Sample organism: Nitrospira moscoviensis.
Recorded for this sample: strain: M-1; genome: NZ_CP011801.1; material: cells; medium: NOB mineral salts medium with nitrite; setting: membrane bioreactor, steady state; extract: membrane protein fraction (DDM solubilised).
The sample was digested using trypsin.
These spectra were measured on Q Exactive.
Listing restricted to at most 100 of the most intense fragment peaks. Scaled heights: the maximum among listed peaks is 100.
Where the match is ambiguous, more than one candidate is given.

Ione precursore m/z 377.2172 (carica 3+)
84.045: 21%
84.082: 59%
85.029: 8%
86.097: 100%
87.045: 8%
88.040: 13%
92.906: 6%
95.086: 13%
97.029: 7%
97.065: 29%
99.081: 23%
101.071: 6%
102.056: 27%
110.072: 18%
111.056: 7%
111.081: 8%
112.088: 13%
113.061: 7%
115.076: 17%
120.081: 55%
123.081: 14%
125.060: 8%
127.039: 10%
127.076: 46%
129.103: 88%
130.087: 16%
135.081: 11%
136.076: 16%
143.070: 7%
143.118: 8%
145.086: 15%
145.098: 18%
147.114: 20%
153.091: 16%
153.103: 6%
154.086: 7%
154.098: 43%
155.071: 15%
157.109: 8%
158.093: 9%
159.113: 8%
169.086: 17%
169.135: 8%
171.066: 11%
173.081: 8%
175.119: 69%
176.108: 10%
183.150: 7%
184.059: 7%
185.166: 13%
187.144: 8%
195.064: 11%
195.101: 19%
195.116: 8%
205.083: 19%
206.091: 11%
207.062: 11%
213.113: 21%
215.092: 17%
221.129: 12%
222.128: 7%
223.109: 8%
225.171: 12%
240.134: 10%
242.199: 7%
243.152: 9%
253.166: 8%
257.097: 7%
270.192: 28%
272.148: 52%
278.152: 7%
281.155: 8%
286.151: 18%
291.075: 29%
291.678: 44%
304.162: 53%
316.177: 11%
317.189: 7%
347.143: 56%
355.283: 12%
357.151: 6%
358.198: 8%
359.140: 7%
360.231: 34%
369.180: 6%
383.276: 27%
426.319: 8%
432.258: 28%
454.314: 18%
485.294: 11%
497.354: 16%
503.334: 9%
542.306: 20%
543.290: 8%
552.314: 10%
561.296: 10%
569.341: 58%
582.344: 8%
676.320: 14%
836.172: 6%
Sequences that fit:
* RLLADEKER (0.99)
PTMs: none | Molecular formula: C47H84N16O16 | Calculated mass: 1128.6251 Da | Mass error: +4.1 ppm | Intensity explained: 37% | Bonds covered: 7 of 8 | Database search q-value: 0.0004 | Neutral mass: 1128.630 Da | Residues the ladder does not order: R1-L2
Peak labels: 175.119 y1, 304.162 y2, 432.258 y3, 561.296 y4, 281.155 y4(2+), 676.320 y5, 270.192 b2, 383.276 b3, 454.314 b4, 569.341 b5, 157.109 y1-H2O, 158.093 y1-NH3, 286.151 y2-H2O, 543.290 y4-H2O, 272.148 y4-H2O(2+), 253.166 b2-NH3, 552.314 b5-NH3, 242.199 a2, 355.283 a3, 426.319 a4, 84.045 imm E-H2O, 84.082 imm K-NH3, 86.097 imm L/I, 88.040 imm D, 102.056 imm E, 112.088 imm R-NH3